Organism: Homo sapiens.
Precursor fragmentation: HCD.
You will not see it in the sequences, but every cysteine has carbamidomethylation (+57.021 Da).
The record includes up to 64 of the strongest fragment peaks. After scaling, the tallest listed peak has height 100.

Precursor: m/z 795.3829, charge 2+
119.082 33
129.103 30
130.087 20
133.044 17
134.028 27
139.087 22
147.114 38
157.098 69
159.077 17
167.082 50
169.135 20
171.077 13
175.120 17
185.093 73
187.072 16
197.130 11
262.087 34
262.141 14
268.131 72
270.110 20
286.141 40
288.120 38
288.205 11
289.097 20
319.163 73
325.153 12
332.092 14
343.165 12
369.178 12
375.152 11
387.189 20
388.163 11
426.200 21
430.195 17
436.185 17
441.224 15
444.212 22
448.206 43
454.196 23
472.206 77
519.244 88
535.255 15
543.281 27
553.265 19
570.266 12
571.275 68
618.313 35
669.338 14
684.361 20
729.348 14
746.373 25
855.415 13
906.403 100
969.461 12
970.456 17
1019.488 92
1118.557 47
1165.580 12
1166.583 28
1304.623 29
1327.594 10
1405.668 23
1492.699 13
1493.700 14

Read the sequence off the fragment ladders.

Taking the precursor at m/z 795.3829 with its charge of 2+, we get a neutral mass of 1588.751 Da.

Beginning at water plus a proton (19.018), read the y ions from the C-terminus:
y1 147.114: +128.096 = K
y2 262.141: +115.027 = D
y3 319.163: +57.022 = G
y4 448.206: +129.043 = E
y5 519.244: +71.038 = A
y6 618.313: +99.069 = V
y7 746.373: +128.060 = Q
y8 906.403: +160.030 = C(+57.02)
y9 1019.488: +113.085 = L/I
y10 1118.557: +99.069 = V
y ion 1304.623: +186.066 = tentatively W, or A + D, or E + G, order unknown
y ion 1405.668: +101.045 = T
y ion 1492.699: +87.031 = S
How far from the last y ion to MH+? 97.06 = P

From the N-terminus, the b series, with one proton (1.007) as its origin:
b2 185.093: +184.086 = tentatively P + S, order unknown
b3 286.141: +101.048 = T
b4 343.165: +57.024 = G
b5 472.206: +129.041 = E
b6 571.275: +99.069 = V
b7 684.361: +113.086 = L/I

The matched peptide is PSTGEVICQVAEGDK, calculated mass 1588.740 Da. The masses do not tell L from I, so that choice is not read from the ladders.

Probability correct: 0.99
Fragment assignments:
y1+ 147.114
y2+ 262.141
y3+ 319.163
y4+ 448.206
y5+ 519.244
y6+ 618.313
y7+ 746.373
y8+ 906.403
y9+ 1019.488
y10+ 1118.557
y12+ 1304.623
y13+ 1405.668
y14+ 1492.699
b2+ 185.093
b3+ 286.141
b4+ 343.165
b5+ 472.206
b6+ 571.275
b7+ 684.361
y1-H2O+ 129.103
y1-NH3+ 130.087
y4-H2O+ 430.195
y7-NH3+ 729.348
b2-H2O+ 167.082
b3-H2O+ 268.131
b4-H2O+ 325.153
b5-H2O+ 454.196
b6-H2O+ 553.265
a2+ 157.098
a5+ 444.212
a6+ 543.281
internal TG 159.077
internal GE 187.072
internal TGE-H2O 270.110
internal TGE 288.120
internal CQ 289.097
internal STGE 375.152
internal TGEV 387.189
Imm-C(cam) 133.044
y14+ isotope 1493.700